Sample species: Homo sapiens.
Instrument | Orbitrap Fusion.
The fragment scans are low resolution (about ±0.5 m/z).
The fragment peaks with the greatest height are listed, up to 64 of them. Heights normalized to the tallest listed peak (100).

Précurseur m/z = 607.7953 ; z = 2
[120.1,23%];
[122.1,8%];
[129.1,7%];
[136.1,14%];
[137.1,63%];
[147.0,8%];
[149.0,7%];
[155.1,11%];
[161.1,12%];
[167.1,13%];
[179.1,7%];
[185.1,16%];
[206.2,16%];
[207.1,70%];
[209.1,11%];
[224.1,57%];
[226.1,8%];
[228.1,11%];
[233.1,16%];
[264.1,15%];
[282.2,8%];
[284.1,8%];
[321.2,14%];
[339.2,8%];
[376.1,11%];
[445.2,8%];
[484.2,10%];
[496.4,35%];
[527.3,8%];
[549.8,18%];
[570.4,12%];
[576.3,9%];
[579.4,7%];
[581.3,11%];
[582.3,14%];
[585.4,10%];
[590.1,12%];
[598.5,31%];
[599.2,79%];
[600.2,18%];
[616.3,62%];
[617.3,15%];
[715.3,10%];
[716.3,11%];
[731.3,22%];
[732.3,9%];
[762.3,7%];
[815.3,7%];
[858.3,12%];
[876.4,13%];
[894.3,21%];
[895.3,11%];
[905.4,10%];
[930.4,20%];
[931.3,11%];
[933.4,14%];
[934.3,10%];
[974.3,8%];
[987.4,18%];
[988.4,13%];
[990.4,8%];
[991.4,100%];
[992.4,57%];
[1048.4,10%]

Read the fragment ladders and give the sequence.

For precursor m/z 607.7953 and charge 2+: neutral mass 1213.576 Da.

Reading the y ions from the C-terminus, with water plus a proton (19.018) as the start:
y 185.1: +166.1 = an unresolved gap
y 282.2: +97.1 = P
y 339.2: +57.0 = G
y 616.3: +277.1 = a mass that would fit N + Y
y 731.3: +115.0 = D
y 894.3: +163.0 = Y
y 991.4: +97.1 = P
MH+ exceeds the last y ion by 223.2, corresponding to an unresolved gap

b-ion ladder, read starting at the N-terminus, from a single proton (1.007):
b 224.1: +223.1 = an unresolved gap
b 321.2: +97.1 = P
b 484.2: +163.0 = Y
b 762.3: +278.1 = a mass that would fit D + Y, or F + M, or M + M(+15.99)
b 876.4: +114.1 = N
b 933.4: +57.0 = G
What is left from the last b ion to MH+ less water: 263.2 = an unresolved gap

Across the two ladders, b 762.3 to the complement of y 616.3: 163.0 = Y

Together the steps give <gap 223.1>PYDYNGP<gap 166.1>, with each open stretch written as its mass.

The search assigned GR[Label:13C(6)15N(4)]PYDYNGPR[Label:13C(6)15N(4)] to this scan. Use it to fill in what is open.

The gap of 223.1 is GR[Label:13C(6)15N(4)], calculated 223.131.
The gap of 166.1 is R[Label:13C(6)15N(4)], calculated 166.109.
Its calculated mass is 1213.574 Da, and the precursor gives 1213.576.

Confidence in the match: high
Marked peaks:
| m/z | ion |
|---|---|
| 185.1 | y1 |
| 282.2 | y2 |
| 339.2 | y3 |
| 616.3 | y5 |
| 731.3 | y6 |
| 894.3 | y7 |
| 991.4 | y8 |
| 496.4 | y8^2 |
| 579.4 | y9^2 |
| 224.1 | b2 |
| 321.2 | b3 |
| 484.2 | b4 |
| 762.3 | b6 |
| 876.4 | b7 |
| 933.4 | b8 |
| 167.1 | y1-H2O |
| 264.1 | y2-H2O |
| 974.3 | y8-NH3 |
| 206.2 | b2-H2O |
| 207.1 | b2-NH3 |
| 581.3 | b5-H2O |
| 582.3 | b5-NH3 |
| 858.3 | b7-H2O |
| 905.4 | a8 |
| 598.5 | p-H2O^2 |
| 136.1 | imm. Y |
| 617.3 | y5 isotope |
| 732.3 | y6 isotope |
| 895.3 | y7 isotope |
| 934.3 | b8 isotope |
| 992.4 | y8 isotope |